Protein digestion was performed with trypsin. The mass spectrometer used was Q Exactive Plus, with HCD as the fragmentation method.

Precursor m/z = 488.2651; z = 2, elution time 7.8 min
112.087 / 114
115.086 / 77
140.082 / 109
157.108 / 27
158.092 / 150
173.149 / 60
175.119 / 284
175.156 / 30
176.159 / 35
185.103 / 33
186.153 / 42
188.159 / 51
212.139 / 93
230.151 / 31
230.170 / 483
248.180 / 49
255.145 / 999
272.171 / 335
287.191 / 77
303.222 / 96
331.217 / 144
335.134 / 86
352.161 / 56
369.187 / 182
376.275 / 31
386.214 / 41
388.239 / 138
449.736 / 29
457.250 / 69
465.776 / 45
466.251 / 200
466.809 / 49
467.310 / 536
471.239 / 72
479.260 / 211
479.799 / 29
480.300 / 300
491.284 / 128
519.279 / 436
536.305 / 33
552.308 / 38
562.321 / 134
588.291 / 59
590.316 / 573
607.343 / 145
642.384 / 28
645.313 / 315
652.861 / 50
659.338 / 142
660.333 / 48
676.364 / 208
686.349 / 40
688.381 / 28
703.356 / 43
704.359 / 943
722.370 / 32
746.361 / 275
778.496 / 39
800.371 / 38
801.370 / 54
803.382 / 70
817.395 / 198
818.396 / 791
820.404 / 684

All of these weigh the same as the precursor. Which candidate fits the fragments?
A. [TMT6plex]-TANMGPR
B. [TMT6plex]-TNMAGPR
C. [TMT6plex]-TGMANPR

Option C. Matching b and y ions: 5 for A, 5 for B and 11 for C.

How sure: high
Peak assignments: 255.145 y2-NH3; 704.359 b5; 590.316 b4; 230.170 intact tag; 519.279 b3; 272.171 y2; 645.313 y6; 175.119 y1; 479.260 prec-H2O++; 676.364 a5; 369.187 y3-NH3; 158.092 y1-NH3; 331.217 b1; 388.239 b2; 562.321 a4; 491.284 a3; 112.087 immonium R-NH3; 303.222 a1; 457.250 y4; 588.291 y5; 386.214 y3; 686.349 b5-H2O; 157.108 y1-H2O